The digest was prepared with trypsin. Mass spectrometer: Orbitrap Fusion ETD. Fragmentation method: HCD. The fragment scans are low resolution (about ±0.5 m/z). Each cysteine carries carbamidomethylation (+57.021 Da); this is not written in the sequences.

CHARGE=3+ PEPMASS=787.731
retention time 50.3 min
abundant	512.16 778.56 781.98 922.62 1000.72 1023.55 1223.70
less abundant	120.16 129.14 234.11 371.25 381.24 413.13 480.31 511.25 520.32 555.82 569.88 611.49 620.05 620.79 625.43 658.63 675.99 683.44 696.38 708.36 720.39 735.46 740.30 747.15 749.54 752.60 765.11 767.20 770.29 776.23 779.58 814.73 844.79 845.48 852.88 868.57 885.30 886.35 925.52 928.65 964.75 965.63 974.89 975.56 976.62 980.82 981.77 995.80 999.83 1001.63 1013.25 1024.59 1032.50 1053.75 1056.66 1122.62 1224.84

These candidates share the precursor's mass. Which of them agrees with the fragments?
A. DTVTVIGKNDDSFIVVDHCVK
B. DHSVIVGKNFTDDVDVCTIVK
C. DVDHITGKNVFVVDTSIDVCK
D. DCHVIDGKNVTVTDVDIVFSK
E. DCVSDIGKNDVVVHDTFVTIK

D, which is DCHVIDGKNVTVTDVDIVFSK.

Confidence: 0.99
Peaks accounted for: y2 (234.11), y3 (381.24), y4 (480.31), y6 (708.36), y8 (922.62), y9 (1023.55), y10 (1122.62), y11 (1223.70), y18 2+ (974.89), y19 3+ (696.38), y20 3+ (749.54), b3 (413.13), b4 (512.16), b5 (625.43), b6 (740.30), b9 2+ (520.32), b10 2+ (569.88), b11 2+ (620.05), b13 2+ (720.39), b16 2+ (885.30), y1-H2O (129.14), b11-H2O 2+ or y17-H2O 3+ (611.49), y17 2+ or b8 (925.52), precursor-H2O 3+ (781.98), immonium F (120.16), y9 M+1 (1024.59), y11 M+1 (1224.84)